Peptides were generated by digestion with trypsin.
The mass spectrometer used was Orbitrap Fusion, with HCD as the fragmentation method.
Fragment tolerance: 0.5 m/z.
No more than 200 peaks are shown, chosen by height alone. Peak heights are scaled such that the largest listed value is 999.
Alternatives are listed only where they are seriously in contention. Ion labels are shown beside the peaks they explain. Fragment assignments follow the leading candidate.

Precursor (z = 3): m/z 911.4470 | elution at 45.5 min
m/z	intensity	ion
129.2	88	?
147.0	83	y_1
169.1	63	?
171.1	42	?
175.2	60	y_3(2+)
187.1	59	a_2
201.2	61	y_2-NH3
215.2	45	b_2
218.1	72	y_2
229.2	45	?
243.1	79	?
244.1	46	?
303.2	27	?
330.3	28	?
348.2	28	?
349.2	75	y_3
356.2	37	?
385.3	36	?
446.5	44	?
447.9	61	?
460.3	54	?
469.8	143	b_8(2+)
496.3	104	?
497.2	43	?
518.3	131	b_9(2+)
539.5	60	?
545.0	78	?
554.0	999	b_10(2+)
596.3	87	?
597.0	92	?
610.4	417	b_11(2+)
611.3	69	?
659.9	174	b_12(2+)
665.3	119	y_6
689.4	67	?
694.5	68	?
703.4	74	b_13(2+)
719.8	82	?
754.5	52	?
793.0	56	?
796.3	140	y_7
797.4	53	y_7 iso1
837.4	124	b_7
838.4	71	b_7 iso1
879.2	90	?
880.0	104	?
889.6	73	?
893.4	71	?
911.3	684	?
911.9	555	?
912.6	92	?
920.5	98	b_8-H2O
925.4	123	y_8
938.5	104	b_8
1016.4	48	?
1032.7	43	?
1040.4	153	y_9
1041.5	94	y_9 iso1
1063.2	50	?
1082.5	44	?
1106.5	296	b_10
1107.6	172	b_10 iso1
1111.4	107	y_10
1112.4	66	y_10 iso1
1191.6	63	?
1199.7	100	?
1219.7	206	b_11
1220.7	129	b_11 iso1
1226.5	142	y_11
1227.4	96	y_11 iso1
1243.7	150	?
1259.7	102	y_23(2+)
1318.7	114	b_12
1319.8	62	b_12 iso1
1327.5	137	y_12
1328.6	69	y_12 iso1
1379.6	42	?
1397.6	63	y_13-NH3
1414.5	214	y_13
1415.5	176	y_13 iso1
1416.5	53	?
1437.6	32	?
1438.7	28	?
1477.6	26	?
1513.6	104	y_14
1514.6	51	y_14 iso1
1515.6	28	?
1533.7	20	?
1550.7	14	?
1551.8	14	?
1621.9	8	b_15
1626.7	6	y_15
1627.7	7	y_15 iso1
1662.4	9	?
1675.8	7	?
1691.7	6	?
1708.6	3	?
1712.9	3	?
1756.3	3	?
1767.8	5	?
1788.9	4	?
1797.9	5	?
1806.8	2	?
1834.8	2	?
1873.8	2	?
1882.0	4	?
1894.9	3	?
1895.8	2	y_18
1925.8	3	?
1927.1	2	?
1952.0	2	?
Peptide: LTHRLTDTPAIVSTDADEMSTQMAK
Estimated confidence: 99%
PTMs: none
Formula: C113H190N32O42S2
Calculated mass: 2731.3157 Da
Precursor mass error: +1.3 ppm
Explained intensity: 59%
Bond coverage: 17 of 24
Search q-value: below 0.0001
Stretches of unproven order: L1-T2, H3-D7, S20-Q22